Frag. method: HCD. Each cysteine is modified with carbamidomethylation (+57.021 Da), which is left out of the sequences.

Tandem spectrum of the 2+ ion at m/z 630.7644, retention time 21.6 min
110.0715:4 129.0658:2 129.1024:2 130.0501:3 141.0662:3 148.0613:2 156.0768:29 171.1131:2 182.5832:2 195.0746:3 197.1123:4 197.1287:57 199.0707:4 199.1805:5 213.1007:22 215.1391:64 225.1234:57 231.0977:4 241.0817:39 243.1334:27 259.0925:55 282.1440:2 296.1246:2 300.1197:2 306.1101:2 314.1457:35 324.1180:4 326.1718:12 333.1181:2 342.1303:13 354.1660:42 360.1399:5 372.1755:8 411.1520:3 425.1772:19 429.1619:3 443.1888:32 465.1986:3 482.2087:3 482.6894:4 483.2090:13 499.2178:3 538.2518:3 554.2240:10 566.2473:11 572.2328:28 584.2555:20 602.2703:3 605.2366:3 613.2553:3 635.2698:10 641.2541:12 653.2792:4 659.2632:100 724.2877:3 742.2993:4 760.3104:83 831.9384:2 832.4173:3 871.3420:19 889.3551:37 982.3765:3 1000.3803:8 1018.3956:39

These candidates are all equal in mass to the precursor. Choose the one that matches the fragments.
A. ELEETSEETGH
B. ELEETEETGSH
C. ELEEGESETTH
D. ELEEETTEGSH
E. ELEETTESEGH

Final answer: A, ELEETSEETGH.

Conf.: 99%
Fragment assignments: 659.26 y6 | 760.31 y7 | 215.14 a2 | 225.12 b2-H2O | 259.09 int(EE) | 354.17 b3-H2O | 241.08 int(EE-H2O) | 1018.40 y9 | 889.36 y8 | 314.15 y3 | 443.19 y4 | 156.08 y1 | 572.23 y5 | 243.13 b2 | 213.10 y2 | 584.26 b5-H2O | 871.34 y8-H2O | 425.18 y4-H2O | 342.13 int(EET-H2O) | 483.21 b4-H2O | 641.25 y6-H2O | 566.25 y10^2 | 554.22 y5-H2O | 372.18 b3 | 1000.38 y9-H2O | 360.14 int(EET) | 742.30 y7-H2O | 110.07 imm(H) | 231.10 int(ET) | 602.27 b5